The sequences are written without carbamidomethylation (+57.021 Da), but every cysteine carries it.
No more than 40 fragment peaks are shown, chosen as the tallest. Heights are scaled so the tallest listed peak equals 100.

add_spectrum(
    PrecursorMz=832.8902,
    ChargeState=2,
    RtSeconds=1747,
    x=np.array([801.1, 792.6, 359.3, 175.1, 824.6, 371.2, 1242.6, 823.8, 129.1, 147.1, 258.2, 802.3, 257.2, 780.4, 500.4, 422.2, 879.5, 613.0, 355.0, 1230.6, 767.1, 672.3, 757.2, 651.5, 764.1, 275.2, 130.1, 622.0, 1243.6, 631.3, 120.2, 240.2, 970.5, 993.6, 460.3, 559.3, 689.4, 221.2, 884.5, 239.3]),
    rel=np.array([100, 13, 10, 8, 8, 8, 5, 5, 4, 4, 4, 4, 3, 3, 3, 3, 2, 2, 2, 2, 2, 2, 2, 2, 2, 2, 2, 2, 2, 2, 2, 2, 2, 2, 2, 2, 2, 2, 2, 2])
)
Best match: RVDEMPM[Oxidation]TQSDIAR (medium) or RVDEM[Oxidation]PMTQSDIAR (very low)
Source protein: Adenylosuccinate synthetase (purA, A0QQH7); Precursor neutral mass: 1663.766 Da
Assignments, assuming the first: 359.3 = y3+, 175.1 = y1+, 371.2 = b3+, 129.1 = a1+, 500.4 = b4+, 672.3 = y6-NH3+, 631.3 = b5+, 689.4 = y6+, 239.3 = b2-NH3+

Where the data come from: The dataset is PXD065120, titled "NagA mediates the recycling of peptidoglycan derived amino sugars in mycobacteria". The sample material stems from Mycolicibacterium smegmatis. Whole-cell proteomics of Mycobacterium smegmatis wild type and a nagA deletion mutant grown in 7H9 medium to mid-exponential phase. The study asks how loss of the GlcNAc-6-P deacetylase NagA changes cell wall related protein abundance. Conditions of this sample: material: whole cells; medium: Middlebrook 7H9; time: mid-exponential phase (OD600 0.8); genotype: wild type. Enzymatic digestion was performed using trypsin. Spectra from Orbitrap Fusion. Fragments were measured at unit resolution, so match them within 0.5 m/z.